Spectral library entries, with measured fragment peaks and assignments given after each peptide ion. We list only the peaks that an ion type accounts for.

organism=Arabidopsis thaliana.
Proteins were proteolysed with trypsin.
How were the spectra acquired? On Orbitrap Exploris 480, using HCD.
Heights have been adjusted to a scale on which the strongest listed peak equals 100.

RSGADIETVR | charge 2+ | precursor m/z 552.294
{157.109, 14} (y1-H2O)
{158.092, 14} (y1-NH3)
{175.119, 73} (y1)
{244.092, 14} (internal GAD)
{257.161, 18} (y2-NH3)
{375.234, 14} (y3)
{470.202, 15} (b5-NH3)
{487.228, 38} (b5)
{543.296, 41} (precursor-H2O²⁺)
{543.781, 100} (precursor-NH3²⁺)
{617.359, 62} (y5)
{729.353, 24} (b7)
{732.388, 15} (y6)
{929.476, 19} (b9)
{947.484, 17} (y9)
Confidence in the match: high, 99%

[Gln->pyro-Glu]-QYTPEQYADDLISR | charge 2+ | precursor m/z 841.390
{136.075, 23} (imm(Y))
{171.112, 11} (internal TP-CO)
{175.119, 28} (y1)
{199.107, 36} (internal TP)
{227.102, 62} (internal PE)
{245.125, 7} (y2-NH3)
{247.109, 9} (a2)
{262.151, 30} (y2)
{355.161, 77} (internal PEQ)
{375.232, 17} (y3)
{376.151, 8} (b3)
{488.320, 20} (y4)
{603.348, 32} (y5)
{645.305, 21} (y11-NH3²⁺)
{653.813, 30} (y11²⁺)
{718.374, 35} (y6)
{789.407, 83} (y7)
{952.472, 100} (y8)
{1062.516, 10} (y9-H2O)
{1063.511, 26} (y9-NH3)
{1080.537, 52} (y9)
{1191.568, 8} (y10-H2O)
{1192.555, 11} (y10-NH3)
{1209.579, 27} (y10)
{1306.621, 27} (y11)
Confidence in the match: high, 99%

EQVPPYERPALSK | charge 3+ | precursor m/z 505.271
{129.102, 49} (y1-H2O)
{130.087, 22} (y1-NH3)
{136.075, 34} (imm(Y))
{147.113, 36} (y1)
{201.123, 13} (y4-NH3²⁺)
{234.143, 11} (y2)
{240.098, 60} (b2-H2O)
{258.108, 23} (b2)
{386.548, 9} (y10³⁺)
{530.792, 58} (y9²⁺)
{579.319, 100} (y10²⁺)
{963.519, 9} (y8)
{1060.581, 43} (y9)
Confidence in the match: high, 99%

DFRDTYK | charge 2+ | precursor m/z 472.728
{120.080, 14} (imm(F))
{129.102, 100} (y1-H2O)
{130.086, 58} (y1-NH3)
{136.075, 97} (imm(Y))
{147.112, 71} (y1)
{235.108, 6} (a2)
{310.180, 6} (y2)
{411.222, 7} (y3)
{415.214, 24} (y6²⁺)
{419.207, 8} (b3)
{526.254, 5} (y4)
{534.230, 13} (b4)
{607.285, 6} (a5)
{617.260, 6} (b5-H2O)
{635.278, 22} (b5)
{770.350, 14} (a6)
{798.338, 7} (b6)
Confidence in the match: high, 98%